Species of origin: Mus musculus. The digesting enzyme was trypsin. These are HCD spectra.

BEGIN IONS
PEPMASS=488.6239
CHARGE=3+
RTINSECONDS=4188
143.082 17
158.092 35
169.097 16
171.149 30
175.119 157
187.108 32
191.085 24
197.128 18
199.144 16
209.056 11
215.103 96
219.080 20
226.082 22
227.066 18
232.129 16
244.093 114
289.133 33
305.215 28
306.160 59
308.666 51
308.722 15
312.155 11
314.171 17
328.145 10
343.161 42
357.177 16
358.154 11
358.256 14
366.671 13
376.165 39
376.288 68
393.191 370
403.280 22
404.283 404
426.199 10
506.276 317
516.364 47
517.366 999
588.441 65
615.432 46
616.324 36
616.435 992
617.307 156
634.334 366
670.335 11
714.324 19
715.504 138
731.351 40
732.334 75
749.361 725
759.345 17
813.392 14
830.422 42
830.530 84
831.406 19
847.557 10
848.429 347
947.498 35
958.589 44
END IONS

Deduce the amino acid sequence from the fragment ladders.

Precursor (3+) at m/z 488.6239: neutral mass 1462.850 Da.

y fragments, read from the C-terminus, starting with one water and one proton (19.018):
y1 175.119: +156.101 = R
y2 306.160: +131.041 = M
y3 393.191: +87.031 = S
y4 506.276: +113.085 = L/I
y5 634.334: +128.058 = Q
y6 749.361: +115.027 = D
y7 848.429: +99.068 = V
y8 947.498: +99.069 = V
End of the y ladder to MH+: 516.36 = a gap that could be L/I + V, after taking off the terminal +304.21

The b-ion series, read from the N-terminus, with a start of 1.007 (one proton):
b1 404.283: +403.276 = V with the terminal +304.21
b2 517.366: +113.083 = L/I
b3 616.435: +99.069 = V
b4 715.504: +99.069 = V
b5 830.530: +115.026 = D
b6 958.589: +128.059 = Q

With a calculated mass of 1462.850 Da, (+304.21)-VLVVDQLSMR is the matched peptide. Telling L from I takes more than these masses.

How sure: almost certain, 99%
Marked peaks:
- y(1)-17, 158.092
- internal-VV-28, 171.149
- y(1), 175.119
- internal-VD-28, 187.108
- internal-SM-28, 191.085
- internal-VV, 199.144
- internal-VD, 215.103
- internal-SM, 219.080
- internal-DQ, 244.093
- y(2)-17, 289.133
- tag ion, 305.215
- y(2), 306.160
- y(5)-18(2+), 308.666
- internal-VVD, 314.171
- internal-VDQ, 343.161
- internal-DQL, 357.177
- y(6)-17(2+), 366.671
- y(3)-17, 376.165
- a(1), 376.288
- y(3), 393.191
- b(1), 404.283
- y(4), 506.276
- b(2), 517.366
- a(3), 588.441
- y(5)-18, 616.324
- b(3), 616.435
- y(5)-17, 617.307
- y(5), 634.334
- b(4), 715.504
- y(6)-18, 731.351
- y(6)-17, 732.334
- y(6), 749.361
- y(7)-18, 830.422
- b(5), 830.530
- y(7)-17, 831.406
- y(7), 848.429
- y(8), 947.498
- b(6), 958.589